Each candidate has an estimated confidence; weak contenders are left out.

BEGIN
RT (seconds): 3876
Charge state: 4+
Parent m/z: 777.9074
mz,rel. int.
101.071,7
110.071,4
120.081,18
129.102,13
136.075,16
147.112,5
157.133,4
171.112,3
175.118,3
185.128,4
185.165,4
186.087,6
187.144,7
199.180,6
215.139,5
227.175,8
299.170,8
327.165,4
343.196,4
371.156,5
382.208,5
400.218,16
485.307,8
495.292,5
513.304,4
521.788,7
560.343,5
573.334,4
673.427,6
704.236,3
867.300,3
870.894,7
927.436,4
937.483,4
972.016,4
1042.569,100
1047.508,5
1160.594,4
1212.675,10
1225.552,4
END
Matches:
* LLIYAVLPTGDVIGDSAK(cam)YDVENC(cam)LANK | 35%
* something unlisted | 65%
Assignments: 147.11 = y1, 1225.55 = y10, 870.89 = y15^2, 927.44 = y16^2, 227.18 = b2, 673.43 = b6, 129.10 = y1-H2O, 485.31 = b4-H2O, 199.18 = a2, 136.08 = imm(Y)

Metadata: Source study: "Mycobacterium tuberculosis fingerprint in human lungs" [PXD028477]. Species in the dataset: Homo sapiens and Mycobacterium tuberculosis H37Rv. Proof-of-concept study testing whether pulmonary tuberculosis can be diagnosed from exhaled breath condensate (EBC) by detecting Mycobacterium tuberculosis lipids, lipoarabinomannan and proteins. Label-free proteomics compared individual EBCs from smear-positive adult TB patients and culture- or smear-positive children with healthy adults, healthy children and adults with bacterial pneumonia, and followed some children during anti-TB treatment. Recorded for this sample: material: exhaled breath condensate; extract: total protein, trypsin digest. enzyme=trypsin. Instrument of acquisition: Q Exactive HF-X.